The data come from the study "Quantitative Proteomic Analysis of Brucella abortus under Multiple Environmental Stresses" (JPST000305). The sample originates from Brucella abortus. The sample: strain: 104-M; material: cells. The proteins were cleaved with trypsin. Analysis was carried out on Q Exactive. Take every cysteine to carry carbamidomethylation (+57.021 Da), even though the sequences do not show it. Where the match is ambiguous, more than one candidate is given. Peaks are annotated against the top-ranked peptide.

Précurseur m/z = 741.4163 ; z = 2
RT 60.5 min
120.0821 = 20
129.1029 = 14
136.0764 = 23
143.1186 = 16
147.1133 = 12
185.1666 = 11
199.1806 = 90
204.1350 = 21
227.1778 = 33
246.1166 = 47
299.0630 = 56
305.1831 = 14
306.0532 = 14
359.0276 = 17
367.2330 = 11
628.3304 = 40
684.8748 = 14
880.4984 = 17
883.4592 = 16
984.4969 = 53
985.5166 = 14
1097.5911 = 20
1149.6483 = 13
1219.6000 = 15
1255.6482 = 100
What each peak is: 147.11 is y1 +K, 204.14 is y2 +G, 305.18 is y3 +T, 883.46 is y9, 984.50 is y10 +T, 1097.59 is y11 +L, 1255.65 is y13 +GT, 628.33 is y13(2+), 684.87 is y14(2+) +I, 227.18 is b2 +LI, 129.10 is y1-H2O, 367.23 is b4-H2O, 199.18 is a2
Possible sequences:
- LIGTLTASVEAVTGK + a sodium ion in place of a proton (+21.982 Da) (site open) | good, 90%
Source protein: Succinyl-diaminopimelate desuccinylase (dapE, Q576T3); Taxon: Brucella abortus